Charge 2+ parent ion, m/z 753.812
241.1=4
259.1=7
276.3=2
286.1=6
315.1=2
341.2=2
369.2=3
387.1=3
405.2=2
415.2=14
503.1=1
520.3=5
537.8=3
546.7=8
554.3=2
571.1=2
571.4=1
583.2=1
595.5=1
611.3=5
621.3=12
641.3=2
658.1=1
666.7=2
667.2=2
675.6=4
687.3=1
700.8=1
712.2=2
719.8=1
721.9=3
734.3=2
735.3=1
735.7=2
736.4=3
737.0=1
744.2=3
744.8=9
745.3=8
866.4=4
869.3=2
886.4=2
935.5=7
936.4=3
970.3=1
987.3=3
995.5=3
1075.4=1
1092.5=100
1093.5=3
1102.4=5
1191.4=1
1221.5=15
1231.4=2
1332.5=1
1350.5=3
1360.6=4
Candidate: GVEEPENMTDEEK (confidence 99%)
Mods: none | Monoisotopic mass: 1505.6192 Da | Intensity explained: 76% | Bond coverage: 10 of 12 | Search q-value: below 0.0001 | Protein: Uncharacterized protein (AB1Y20_011073, A0AB34IPF2) | Location: 1378-1390
Labelled peaks:
m/z 259.1: y2-NH3
m/z 276.3: y2
m/z 286.1: b3
m/z 405.2: y3
m/z 415.2: b4
m/z 520.3: y4
m/z 537.8: y9-H2O++
m/z 546.7: y9++
m/z 611.3: y10++
m/z 621.3: y5
m/z 641.3: b6
m/z 734.3: y6-H2O
m/z 744.8: prec-H2O++
m/z 866.4: y7
m/z 869.3: b8-NH3
m/z 886.4: b8
m/z 987.3: b9
m/z 995.5: y8
m/z 1092.5: y9
m/z 1093.5: y9 iso1
m/z 1102.4: b10
m/z 1221.5: y10
m/z 1231.4: b11
m/z 1350.5: y11
m/z 1360.6: b12

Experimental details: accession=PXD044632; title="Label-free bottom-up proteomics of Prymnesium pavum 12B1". The sample was prepared from Prymnesium parvum. Experimental condition: strain: 12B1; material: lyophilized cell pellet; extract: tryptic peptides (urea/SDS lysate). Proteolytic enzyme: trypsin. Acquisition details: instrument Orbitrap Fusion, fragmentation CID. Fragment m/z values are accurate only to about 0.5.